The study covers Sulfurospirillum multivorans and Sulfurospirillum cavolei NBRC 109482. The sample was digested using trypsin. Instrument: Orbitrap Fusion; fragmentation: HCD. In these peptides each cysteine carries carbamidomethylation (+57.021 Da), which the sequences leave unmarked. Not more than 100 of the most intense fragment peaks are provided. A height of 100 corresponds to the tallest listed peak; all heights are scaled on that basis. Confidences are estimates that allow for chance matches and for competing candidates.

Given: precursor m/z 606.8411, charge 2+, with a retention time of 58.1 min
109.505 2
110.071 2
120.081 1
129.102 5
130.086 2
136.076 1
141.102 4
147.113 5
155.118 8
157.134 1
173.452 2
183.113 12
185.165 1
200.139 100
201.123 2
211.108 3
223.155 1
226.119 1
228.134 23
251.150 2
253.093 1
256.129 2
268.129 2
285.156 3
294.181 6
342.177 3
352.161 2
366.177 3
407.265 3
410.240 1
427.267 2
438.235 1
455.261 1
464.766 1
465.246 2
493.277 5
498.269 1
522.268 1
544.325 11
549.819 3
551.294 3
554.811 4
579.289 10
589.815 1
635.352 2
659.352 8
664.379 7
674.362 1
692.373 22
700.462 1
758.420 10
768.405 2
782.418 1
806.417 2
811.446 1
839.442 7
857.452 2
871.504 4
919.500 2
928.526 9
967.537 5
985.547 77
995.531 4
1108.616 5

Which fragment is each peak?
  147.11 y1
  294.18 y2
  407.27 y3
  544.33 y4
  659.35 y5
  758.42 y6
  871.50 y7
  928.53 y8
  464.77 y8^2+
  985.55 y9
  493.28 y9^2+
  549.82 y10^2+
  228.13 b2
  285.16 b3
  342.18 b4
  455.26 b5
  806.42 b8
  919.50 b9
  129.10 y1-18
  130.09 y1-17
  967.54 y9-18
  211.11 b2-17
  268.13 b3-17
  438.24 b5-17
  200.14 a2
  427.27 a5
  223.16 internal HI-28
  251.15 internal HI
  253.09 internal DH
  352.16 internal VDH
  366.18 internal DHI
  465.25 internal LVDH
  110.07 H immonium
  120.08 F immonium

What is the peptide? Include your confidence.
{"NIGGLVDHIFK": "99%"}

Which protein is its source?
DNA-directed RNA polymerase subunit beta' (rpoC, A0AA86AKX5, Sulfurospirillum multivorans), residues 597 to 607.

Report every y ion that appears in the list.
y1, y2, y3, y4, y5, y6, y7, y8, y9 and y10.

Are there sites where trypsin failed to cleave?
None.

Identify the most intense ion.
The peak at m/z 200.139 belongs to a2, i.e. the first 2 residues (NI), charge 1+, minus CO.